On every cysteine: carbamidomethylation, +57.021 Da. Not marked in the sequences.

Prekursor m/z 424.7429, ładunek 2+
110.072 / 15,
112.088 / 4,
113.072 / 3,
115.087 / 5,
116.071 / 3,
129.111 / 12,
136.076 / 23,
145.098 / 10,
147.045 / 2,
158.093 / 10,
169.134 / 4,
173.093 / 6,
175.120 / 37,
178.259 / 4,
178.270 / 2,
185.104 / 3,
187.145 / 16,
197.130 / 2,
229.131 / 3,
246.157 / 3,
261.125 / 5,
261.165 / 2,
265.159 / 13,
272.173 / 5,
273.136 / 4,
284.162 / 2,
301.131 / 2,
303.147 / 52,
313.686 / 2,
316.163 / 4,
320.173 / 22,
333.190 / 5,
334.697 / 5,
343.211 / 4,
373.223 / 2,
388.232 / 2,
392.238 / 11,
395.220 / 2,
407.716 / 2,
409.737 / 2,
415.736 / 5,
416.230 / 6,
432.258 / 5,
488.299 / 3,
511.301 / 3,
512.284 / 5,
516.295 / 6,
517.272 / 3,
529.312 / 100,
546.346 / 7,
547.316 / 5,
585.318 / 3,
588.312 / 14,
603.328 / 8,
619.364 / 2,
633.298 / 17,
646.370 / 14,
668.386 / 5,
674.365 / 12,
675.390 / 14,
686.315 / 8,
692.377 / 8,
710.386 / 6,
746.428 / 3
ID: YRPVSAR (99%)
Modified residues: none; Calculated monoisotopic mass: 847.4664 Da; Matched intensity: 64%; Bonds covered: 6 of 6; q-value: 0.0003; Source protein: DNA polymerase III subunit gamma/tau (dnaX, Q2KDY5); Species: Rhizobium etli; Residues the ladder does not order: none
Assignments:
529.312	y5+
303.147	b2-NH3+
175.120	y1+
136.076	immonium Y
320.173	b2+
646.370	a6+
265.159	y5++
674.365	b6+
158.093	y1-NH3+
603.328	b5+
516.295	b4+
416.230	p-NH3++
333.190	y3+
668.386	y6-NH3+
334.697	y6-NH3++
415.736	p-H2O++
512.284	y5-NH3+
432.258	y4+
343.211	y6++
316.163	y3-NH3+
169.134	internal-PV-CO
112.088	immonium R-NH3
585.318	b5-H2O+
488.299	a4+
229.131	y2-NH3+
511.301	y5-H2O+
246.157	y2+
284.162	internal-PVS
197.130	internal-PV

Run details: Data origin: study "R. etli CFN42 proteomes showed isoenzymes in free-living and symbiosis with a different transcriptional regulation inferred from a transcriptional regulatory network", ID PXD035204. Sample origin: Rhizobium etli CFN 42. The sample: strain: CFN42; material: bacteroids from root nodules; setting: symbiosis with Phaseolus vulgaris; time: 18 days post-inoculation. Enzyme used for proteolysis: trypsin. Measured on LTQ (HCD).